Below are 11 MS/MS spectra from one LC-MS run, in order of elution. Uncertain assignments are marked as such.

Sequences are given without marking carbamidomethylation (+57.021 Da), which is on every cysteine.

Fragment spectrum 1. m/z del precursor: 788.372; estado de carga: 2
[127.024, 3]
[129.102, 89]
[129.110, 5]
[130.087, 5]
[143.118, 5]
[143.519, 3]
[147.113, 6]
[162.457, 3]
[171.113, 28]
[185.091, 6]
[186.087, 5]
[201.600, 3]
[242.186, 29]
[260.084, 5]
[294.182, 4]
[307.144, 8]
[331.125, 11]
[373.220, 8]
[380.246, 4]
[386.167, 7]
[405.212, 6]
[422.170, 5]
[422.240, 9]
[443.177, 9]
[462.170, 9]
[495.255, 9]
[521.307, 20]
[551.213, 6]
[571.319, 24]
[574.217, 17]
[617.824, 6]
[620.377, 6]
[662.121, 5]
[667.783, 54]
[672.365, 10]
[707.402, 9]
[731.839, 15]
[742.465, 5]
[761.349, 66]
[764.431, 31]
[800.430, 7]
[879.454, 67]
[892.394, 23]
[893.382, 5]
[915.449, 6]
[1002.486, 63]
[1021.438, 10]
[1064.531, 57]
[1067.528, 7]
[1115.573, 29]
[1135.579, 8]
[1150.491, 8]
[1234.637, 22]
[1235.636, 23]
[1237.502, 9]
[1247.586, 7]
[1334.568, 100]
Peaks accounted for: y1 = 147.113 | y2 = 307.144 | y3 = 422.170 | y4 = 551.213 | y6 = 761.349 | y7 = 892.394 | y8 = 1021.438 | y9 = 1150.491 | y10 = 1237.502 | y11 = 1334.568 | y11++ = 667.783 | y12++ = 731.839 | b2 = 242.186 | y1-H2O = 129.102 | y1-NH3 = 130.087 | int PSEE = 443.177 | int PSEEM = 574.217
Peptide: LKPSEEMPLEDCK
Estimated confidence: 0.99
Organism: Homo sapiens

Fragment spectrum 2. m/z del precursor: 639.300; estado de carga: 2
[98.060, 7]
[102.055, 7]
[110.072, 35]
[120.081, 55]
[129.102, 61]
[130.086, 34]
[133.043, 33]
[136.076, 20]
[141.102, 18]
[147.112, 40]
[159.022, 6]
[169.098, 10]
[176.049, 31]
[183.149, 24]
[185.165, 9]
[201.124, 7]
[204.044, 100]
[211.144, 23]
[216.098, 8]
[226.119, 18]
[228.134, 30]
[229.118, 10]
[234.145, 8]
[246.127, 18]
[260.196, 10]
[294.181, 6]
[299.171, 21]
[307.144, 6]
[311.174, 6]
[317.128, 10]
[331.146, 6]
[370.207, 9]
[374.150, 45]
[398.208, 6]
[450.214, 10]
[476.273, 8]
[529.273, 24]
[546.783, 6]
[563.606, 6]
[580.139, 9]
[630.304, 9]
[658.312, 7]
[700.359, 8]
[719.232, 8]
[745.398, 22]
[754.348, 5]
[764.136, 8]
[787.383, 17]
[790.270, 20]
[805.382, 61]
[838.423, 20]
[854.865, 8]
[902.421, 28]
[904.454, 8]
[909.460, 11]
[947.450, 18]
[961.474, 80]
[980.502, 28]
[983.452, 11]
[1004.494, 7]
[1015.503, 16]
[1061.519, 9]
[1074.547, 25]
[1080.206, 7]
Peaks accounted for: y1 = 147.112 | y2 = 234.145 | y5 = 529.273 | y6 = 658.312 | y7 = 805.382 | y8 = 904.454 | y9 = 961.474 | b1 = 204.044 | b2 = 317.128 | b3 = 374.150 | y1-H2O = 129.102 | y1-NH3 = 130.086 | a1 = 176.049 | Imm-E = 102.055 | Imm-H = 110.072 | Imm-F = 120.081 | Imm-C(cam) = 133.043
Peptide: (carb)-CIGVFEGHTSK
Estimated confidence: 0.99
Organism: Homo sapiens

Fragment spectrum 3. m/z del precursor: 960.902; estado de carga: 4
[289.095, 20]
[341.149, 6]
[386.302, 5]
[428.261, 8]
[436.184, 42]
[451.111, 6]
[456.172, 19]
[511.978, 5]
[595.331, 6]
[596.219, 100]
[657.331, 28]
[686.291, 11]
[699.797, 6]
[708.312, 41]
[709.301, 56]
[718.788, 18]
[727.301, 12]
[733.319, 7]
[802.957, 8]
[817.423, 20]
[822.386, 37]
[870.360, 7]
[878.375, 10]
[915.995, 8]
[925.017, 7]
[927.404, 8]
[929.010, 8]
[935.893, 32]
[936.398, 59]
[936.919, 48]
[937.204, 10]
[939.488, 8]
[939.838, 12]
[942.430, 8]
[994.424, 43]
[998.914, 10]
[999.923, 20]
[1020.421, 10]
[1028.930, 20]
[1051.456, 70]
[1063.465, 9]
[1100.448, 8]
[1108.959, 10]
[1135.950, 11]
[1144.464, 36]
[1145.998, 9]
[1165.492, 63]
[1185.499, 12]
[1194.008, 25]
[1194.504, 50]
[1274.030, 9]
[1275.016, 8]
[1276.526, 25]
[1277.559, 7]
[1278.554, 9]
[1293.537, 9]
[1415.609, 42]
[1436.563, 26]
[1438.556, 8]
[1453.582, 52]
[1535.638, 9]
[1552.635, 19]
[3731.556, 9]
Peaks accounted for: y3 = 436.184 | y4 = 596.219 | y5 = 709.301 | y6 = 822.386 | y8 = 994.424 | y9 = 1051.456 | y10 = 1165.492 | y11 = 1293.537 | y12 = 1453.582 | y12++ = 727.301 | y13 = 1552.635 | b4 = 428.261 | b7 = 657.331 | b10 = 942.430 | b14 = 1415.609 | b14++ = 708.312 | b17++ = 878.375 | b18++ = 935.893 | b19++ = 1028.930 | b19+++ = 686.291 | b20++ = 1108.959 | b21++ = 1144.464 | b22++ = 1194.008 | b23++ = 1274.030 | y11-NH3 = 1276.526 | y12-NH3 = 1436.563 | y12-NH3++ = 718.788 | y13-NH3 = 1535.638 | b14-NH3++ = 699.797 | b19-NH3++ = 1020.421 | b20-NH3++ = 1100.448 | b21-NH3++ = 1135.950 | b22-NH3++ = 1185.499 | int CQ = 289.095 | int DPNE = 456.172 | b18++ iso1 = 936.398 | b22++ iso1 = 1194.504
Peptide: SARIGGDGNNKDDDPNEDWCAVCQNGGDLLCCEK as its M+1 isotope
Estimated confidence: 0.90
Organism: Homo sapiens

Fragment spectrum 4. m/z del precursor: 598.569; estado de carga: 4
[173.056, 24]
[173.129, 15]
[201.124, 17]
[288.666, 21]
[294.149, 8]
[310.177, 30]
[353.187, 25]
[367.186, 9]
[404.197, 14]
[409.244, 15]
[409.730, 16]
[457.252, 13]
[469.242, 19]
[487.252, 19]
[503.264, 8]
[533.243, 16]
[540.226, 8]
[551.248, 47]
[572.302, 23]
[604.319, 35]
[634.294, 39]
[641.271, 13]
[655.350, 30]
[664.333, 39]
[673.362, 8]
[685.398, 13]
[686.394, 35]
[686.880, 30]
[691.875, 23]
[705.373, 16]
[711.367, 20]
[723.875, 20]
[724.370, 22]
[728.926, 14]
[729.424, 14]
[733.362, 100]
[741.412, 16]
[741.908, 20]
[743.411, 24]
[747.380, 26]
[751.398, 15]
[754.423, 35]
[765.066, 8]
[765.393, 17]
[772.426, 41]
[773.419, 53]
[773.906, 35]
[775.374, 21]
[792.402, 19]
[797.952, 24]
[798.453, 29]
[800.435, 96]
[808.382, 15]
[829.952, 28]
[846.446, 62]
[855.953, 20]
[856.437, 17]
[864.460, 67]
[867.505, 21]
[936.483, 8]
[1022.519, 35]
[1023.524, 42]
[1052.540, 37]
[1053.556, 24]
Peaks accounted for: y2 = 294.149 | y4 = 551.248 | y5 = 664.333 | y6 = 792.402 | y12++ = 723.875 | y13++ = 773.419 | y14++ = 829.952 | b4 = 457.252 | b5 = 604.319 | b6 = 733.362 | b6++ = 367.186 | b7 = 846.446 | b14++ = 800.435 | b15++ = 864.460 | y3-H2O = 404.197 | y4-CH4SO = 487.252 | y4-H2O = 533.243 | y6-NH3 = 775.374 | y12-CH4SO++ = 691.875 | y13-CH4SO++ = 741.412 | y14-CH4SO++ = 797.952 | b15-NH3++ = 855.953 | a6 = 705.373 | y12++ iso1 = 724.370 | y13-CH4SO++ iso1 = 741.908 | y14-CH4SO++ iso1 = 798.453
Peptide: VSRNFELVGRVNLDQLEQM(ox)K
Estimated confidence: 0.90
Organism: Homo sapiens

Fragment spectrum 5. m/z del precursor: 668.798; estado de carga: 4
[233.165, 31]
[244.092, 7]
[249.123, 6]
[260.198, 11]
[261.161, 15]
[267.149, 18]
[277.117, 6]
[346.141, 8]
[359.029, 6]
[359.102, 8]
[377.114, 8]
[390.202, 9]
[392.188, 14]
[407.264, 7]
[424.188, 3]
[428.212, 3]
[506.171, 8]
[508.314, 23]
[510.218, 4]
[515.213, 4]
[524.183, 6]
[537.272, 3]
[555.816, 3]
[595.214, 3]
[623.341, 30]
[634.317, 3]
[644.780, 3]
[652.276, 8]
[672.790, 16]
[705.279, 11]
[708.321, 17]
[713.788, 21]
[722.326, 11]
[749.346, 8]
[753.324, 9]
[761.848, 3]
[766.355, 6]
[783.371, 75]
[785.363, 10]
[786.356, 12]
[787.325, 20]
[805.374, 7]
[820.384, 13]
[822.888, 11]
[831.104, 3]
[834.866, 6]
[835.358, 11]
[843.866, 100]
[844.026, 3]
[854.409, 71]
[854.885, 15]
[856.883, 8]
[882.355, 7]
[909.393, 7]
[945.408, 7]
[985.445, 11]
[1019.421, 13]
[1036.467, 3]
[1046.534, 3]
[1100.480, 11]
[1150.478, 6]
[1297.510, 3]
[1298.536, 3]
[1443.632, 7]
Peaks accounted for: y2 = 260.198 | y3 = 407.264 | y4 = 508.314 | y5 = 623.341 | y6 = 783.371 | y6++ = 392.188 | y7 = 854.409 | y8 = 985.445 | y9 = 1100.480 | b2 = 261.161 | b3 = 390.202 | b4 = 537.272 | b6 = 805.374 | b11++ = 672.790 | b12 = 1443.632 | b12++ = 722.326 | b13++ = 786.356 | b14++ = 843.866 | b15++ = 909.393 | y6-NH3 = 766.355 | b14-H2O++ = 834.866 | b14-NH3++ = 835.358 | a2 = 233.165 | int QD = 244.092 | int TF = 249.123 | int FE = 277.117 | int CDT-H2O = 359.102 | int CDT = 377.114 | int FEF = 424.188 | int CDTF = 524.183
Peptide: LFEFMHETHDGVQDMACDTFIK as its M+1 isotope
Estimated confidence: 0.90
Organism: Homo sapiens

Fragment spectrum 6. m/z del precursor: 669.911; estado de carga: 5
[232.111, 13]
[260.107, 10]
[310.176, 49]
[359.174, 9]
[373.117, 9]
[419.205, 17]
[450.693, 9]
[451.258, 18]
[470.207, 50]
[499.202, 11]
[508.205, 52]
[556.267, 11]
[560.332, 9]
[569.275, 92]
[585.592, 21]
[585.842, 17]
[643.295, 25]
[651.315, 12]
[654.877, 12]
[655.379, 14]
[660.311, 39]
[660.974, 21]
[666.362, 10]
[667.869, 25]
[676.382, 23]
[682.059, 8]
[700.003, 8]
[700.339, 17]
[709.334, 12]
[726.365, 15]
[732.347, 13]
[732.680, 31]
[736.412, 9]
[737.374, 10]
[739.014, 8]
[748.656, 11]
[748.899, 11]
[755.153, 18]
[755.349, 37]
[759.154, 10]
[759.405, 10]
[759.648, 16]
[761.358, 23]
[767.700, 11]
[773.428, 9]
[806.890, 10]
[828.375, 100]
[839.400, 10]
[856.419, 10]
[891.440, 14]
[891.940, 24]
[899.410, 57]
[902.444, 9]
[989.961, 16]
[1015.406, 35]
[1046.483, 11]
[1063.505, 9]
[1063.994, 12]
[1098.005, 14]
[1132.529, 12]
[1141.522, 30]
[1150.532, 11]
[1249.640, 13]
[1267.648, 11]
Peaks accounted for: y2 = 310.176 | y3 = 470.207 | y4 = 569.275 | y6 = 828.375 | y7 = 899.410 | y8 = 1046.483 | b3 = 419.205 | b4 = 556.267 | b5 = 643.295 | b7++ = 450.693 | b8 = 1015.406 | b8++ = 508.205 | b14++ = 839.400 | b17++ = 989.961 | b17+++ = 660.311 | b18++ = 1063.505 | b18+++ = 709.334 | b20++ = 1150.532 | y5-NH3 = 651.315 | b8-H2O++ = 499.202 | b19-H2O++ = 1098.005 | b20-H2O++ = 1141.522 | int CV-CO = 232.111 | int CV = 260.107 | int CVV = 359.174 | int PCD = 373.117
Peptide: RFDHSPCDPTITLHGPFFSSFACVVCYK
Estimated confidence: 0.99
Organism: Homo sapiens

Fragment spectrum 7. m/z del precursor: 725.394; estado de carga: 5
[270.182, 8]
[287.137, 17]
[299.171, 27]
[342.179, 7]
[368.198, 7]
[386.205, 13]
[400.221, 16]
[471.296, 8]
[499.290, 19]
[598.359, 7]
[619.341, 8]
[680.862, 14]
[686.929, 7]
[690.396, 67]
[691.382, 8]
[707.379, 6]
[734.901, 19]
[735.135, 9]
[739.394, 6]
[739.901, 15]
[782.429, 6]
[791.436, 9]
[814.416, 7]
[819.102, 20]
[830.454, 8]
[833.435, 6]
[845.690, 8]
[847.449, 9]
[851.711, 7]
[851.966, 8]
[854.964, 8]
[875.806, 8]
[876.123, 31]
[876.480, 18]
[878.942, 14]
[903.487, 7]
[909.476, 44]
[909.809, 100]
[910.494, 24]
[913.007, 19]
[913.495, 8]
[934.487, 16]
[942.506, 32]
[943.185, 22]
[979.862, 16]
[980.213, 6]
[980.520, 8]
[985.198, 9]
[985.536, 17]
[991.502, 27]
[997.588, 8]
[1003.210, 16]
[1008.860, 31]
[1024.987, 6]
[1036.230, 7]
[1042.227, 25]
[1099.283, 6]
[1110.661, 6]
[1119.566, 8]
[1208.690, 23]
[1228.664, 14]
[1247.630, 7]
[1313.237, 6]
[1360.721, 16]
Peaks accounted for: y5 = 619.341 | y7 = 847.449 | y8 = 934.487 | y9 = 991.502 | y10 = 1119.566 | y11 = 1247.630 | y12 = 1360.721 | y12++ = 680.862 | y14++ = 830.454 | y21+++ = 819.102 | y23+++ = 875.806 | y24+++ = 909.476 | y25+++ = 942.506 | y26+++ = 985.198 | y27+++ = 1008.860 | b4 = 400.221 | b5 = 499.290 | b6 = 598.359 | b18++ = 913.495 | a5 = 471.296 | int AVV = 270.182 | int SQA = 287.137 | int QAV = 299.171 | int EQK = 386.205 | y24+++ iso1 = 909.809 | y26+++ iso1 = 985.536
Peptide: ISQAVVAQVTGISQSRISHWLLQQGSDLSEQKK as its M+1 isotope
Estimated confidence: 0.90
Organism: Homo sapiens

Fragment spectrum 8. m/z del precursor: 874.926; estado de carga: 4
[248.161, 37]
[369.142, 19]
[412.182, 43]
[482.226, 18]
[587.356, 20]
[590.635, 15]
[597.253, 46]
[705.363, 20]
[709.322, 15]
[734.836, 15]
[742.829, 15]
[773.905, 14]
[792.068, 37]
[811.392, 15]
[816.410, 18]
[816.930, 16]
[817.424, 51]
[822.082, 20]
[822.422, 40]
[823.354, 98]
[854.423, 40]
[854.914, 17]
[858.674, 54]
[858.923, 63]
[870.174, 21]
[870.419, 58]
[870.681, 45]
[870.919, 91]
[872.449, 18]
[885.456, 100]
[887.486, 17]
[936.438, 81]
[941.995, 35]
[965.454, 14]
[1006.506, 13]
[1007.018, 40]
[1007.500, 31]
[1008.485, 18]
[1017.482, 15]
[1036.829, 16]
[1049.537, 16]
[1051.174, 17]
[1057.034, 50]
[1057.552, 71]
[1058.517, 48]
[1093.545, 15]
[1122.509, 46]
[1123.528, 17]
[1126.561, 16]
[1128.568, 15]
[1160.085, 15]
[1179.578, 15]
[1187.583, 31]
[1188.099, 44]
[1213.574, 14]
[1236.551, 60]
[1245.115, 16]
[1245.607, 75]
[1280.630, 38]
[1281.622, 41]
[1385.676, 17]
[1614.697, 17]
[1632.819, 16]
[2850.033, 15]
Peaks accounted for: y2 = 248.161 | y14 = 1632.819 | y14++ = 816.930 | y15++ = 885.456 | y15+++ = 590.635 | y16++ = 941.995 | y17++ = 1006.506 | y18++ = 1057.034 | y21++ = 1187.583 | y21+++ = 792.068 | y22++ = 1245.115 | y23++ = 1280.630 | b9 = 1123.528 | y25-NH3++ = 1385.676 | b13-NH3++ = 734.836 | precursor-H2O++++ = 870.419 | precursor-NH3++++ = 870.681
Peptide: QRFMFNIADGGFTELHSLWQNEERAATVTK
Estimated confidence: 0.90
Organism: Homo sapiens

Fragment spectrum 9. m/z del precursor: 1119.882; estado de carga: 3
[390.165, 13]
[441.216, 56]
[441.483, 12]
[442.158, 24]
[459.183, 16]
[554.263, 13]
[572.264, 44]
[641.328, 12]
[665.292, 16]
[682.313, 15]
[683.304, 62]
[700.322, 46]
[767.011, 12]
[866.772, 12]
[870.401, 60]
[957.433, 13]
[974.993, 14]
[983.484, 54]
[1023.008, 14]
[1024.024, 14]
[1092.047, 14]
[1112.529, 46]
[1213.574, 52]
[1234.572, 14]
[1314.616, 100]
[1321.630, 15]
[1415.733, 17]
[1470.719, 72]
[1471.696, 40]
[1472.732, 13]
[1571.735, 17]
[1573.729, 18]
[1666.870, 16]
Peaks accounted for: y3 = 441.216 | y5 = 641.328 | y7 = 870.401 | y8 = 983.484 | y9 = 1112.529 | y10 = 1213.574 | y11 = 1314.616 | y13 = 1470.719 | y14 = 1571.735 | b5 = 459.183 | b6 = 572.264 | b7 = 700.322 | b5-NH3 = 442.158 | b6-H2O = 554.263 | b7-H2O = 682.313 | b7-NH3 = 683.304
Peptide: DGTANLQPQTLDTNGFLTGVTTELNDTVYMK
Estimated confidence: 0.90
Organism: Homo sapiens

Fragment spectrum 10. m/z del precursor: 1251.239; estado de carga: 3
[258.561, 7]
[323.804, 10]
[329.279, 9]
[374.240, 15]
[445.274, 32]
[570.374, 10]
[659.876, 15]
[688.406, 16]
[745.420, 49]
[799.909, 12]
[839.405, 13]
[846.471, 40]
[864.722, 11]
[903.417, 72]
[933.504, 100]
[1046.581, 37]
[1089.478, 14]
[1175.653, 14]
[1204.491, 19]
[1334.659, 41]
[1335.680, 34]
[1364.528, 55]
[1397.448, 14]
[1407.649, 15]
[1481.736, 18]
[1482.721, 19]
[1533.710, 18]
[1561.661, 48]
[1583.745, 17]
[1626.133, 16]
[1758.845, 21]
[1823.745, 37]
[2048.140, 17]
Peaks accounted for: y4 = 374.240 | y5 = 445.274 | y8 = 688.406 | y9 = 745.420 | y10 = 846.471 | y11 = 933.504 | y12 = 1046.581 | y14 = 1334.659 | y15 = 1481.736
Peptide: QMQRFN(deam)VGEDCPVFDGLFEFCQLSTGGSVAGAVK
Estimated confidence: 0.30
Alternatives: QMQRFNVGEDCPVFDGLFEFCQLSTGGSVAGAVK as its M+1 isotope, 0.25; QMQ(deam)RFNVGEDCPVFDGLFEFCQLSTGGSVAGAVK, 0.20; Q(deam)MQRFNVGEDCPVFDGLFEFCQLSTGGSVAGAVK, 0.10
Organism: Homo sapiens

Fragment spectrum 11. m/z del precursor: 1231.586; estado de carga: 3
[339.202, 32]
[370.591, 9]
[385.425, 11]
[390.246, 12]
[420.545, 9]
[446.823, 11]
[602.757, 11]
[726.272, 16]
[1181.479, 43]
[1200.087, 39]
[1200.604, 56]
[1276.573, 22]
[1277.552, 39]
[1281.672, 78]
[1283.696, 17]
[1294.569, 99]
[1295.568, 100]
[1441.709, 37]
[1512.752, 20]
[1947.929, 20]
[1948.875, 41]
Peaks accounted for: y3 = 390.246 | y10 = 1281.672 | y11 = 1441.709 | y12 = 1512.752 | y15 = 1947.929 | y19++ = 1200.087 | b7 = 726.272 | b11 = 1181.479 | b12 = 1294.569 | b12-H2O = 1276.573 | b12-NH3 = 1277.552 | int LPQ = 339.202 | b12 iso1 = 1295.568
Peptide: EATDDGHNNNLLPQIIQCFACPNCFLLFSRK
Estimated confidence: 0.90
Organism: Homo sapiens

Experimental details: In terms of species, the sample is from Homo sapiens. Experimental condition: strain: U2OS; treatment: hydroxyurea; time: 2 h; extract: His10-SUMO-2 conjugate purification (denaturing). Proteolysis: trypsin. For these spectra the fragmentation method was HCD.